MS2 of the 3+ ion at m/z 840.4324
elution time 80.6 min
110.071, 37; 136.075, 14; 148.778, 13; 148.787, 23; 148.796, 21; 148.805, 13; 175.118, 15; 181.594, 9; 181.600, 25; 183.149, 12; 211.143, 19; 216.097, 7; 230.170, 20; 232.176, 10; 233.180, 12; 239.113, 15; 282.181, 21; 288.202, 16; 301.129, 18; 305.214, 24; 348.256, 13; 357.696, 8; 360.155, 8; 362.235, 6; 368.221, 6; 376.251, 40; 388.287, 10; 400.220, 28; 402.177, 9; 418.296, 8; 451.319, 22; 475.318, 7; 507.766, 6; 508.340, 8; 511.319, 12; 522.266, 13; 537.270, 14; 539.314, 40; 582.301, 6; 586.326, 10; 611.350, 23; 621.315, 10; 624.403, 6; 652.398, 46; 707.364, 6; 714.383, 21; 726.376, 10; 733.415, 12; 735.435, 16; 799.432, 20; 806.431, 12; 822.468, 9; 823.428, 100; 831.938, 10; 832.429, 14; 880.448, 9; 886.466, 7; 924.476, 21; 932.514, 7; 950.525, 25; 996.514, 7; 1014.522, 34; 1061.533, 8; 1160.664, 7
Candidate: (+304.21)-AYLM(+15.99)SQPLAYHTPDCGK(+304.21) (0.99)
Mods: a TMTpro tag on the N-terminus, oxidation on M4 and a TMTpro tag on K17
Calculated monoisotopic mass: 2518.2845 Da
Precursor mass error: -3.6 ppm
Matched intensity: 63%
Cleavages seen: 13 of 16
Protein's organism: Mus musculus
Precursor neutral mass: 2518.275 Da
Residues whose order the peaks leave open: P7-Y10
Peak annotations:
y1+ 451.319
y2+ 508.340
y3+ 611.350
y4+ 726.376
y5+ 823.428
y6+ 924.476
y7+ 1061.533
b1+ 376.251
b2+ 539.314
b3+ 652.398
b4+ 799.432
b5+ 886.466
b6+ 1014.522
y7-H2O++ 522.266
b4-CH4SO+ 735.435
b5-CH4SO+ 822.468
b6-CH4SO+ 950.525
b6-H2O+ 996.514
b8-CH4SO+ 1160.664
a1+ 348.256
a2+ 511.319
a3+ 624.403
PL-CO internal 183.149
PL internal 211.143
SQ internal 216.097
HT internal 239.113
PLA internal 282.181
YH internal 301.129
YHT internal 402.177
PLAYH internal 582.301
imm H 110.071
imm Y 136.075
cleaved tag 305.214

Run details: Species of origin: Mus musculus. A TMTpro 16-plex reference sample built from liver proteomes of eight genetically divergent mouse strains serves as a standard to measure reporter-ion interference, using peptides carrying strain-specific missense variants. The same mixed standard was injected in triplicate with three acquisition methods (high-resolution MS2, SPS-MS3, real-time-search MS3), each with and without FAIMS ion mobility. Recorded for this sample: material: liver; mixed channels: liver from 8 mouse strains (129S1/SvImJ, A/J, C57BL/6J, CAST/EiJ, NOD/ShiLtJ, NZO/HlLtJ, PWK/PhJ, WSB/EiJ). The proteins had been digested by trypsin. Peptides were fragmented with HCD and the spectra were recorded on Orbitrap Eclipse.